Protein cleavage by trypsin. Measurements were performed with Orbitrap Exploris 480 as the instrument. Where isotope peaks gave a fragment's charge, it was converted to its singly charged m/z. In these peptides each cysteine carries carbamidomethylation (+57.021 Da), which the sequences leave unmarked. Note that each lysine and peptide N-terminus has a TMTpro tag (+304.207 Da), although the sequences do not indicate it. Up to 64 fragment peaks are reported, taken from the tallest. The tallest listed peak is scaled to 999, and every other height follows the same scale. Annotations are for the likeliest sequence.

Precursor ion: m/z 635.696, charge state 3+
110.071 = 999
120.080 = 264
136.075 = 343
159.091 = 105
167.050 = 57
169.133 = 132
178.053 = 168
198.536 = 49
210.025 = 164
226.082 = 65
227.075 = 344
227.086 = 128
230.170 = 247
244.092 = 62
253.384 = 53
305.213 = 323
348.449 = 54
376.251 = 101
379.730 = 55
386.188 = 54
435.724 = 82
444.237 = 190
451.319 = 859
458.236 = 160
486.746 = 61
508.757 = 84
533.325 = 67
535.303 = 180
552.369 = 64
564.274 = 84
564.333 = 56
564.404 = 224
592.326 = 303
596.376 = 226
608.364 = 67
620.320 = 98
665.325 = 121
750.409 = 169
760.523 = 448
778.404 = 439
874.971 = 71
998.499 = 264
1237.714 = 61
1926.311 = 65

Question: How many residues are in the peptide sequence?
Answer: 11 residues.

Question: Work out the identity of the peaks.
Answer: Imm-H = 110.071, y1 = 451.319, y4 = 760.523, b4 = 778.404, cleaved tag = 305.213, b3 = 592.326, b6-H2O = 998.499, y2 = 564.404, a4 = 750.409, b5^2 = 458.236, Imm-W = 159.091, b1 = 376.251, b7-H2O^2 = 564.274, b6^2 = 508.757

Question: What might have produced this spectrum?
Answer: ASEWHTEPVIK
Probability correct: 0.99

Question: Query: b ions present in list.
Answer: b1, b3, b4, b5 and b6.

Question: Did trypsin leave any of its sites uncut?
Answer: No site was missed.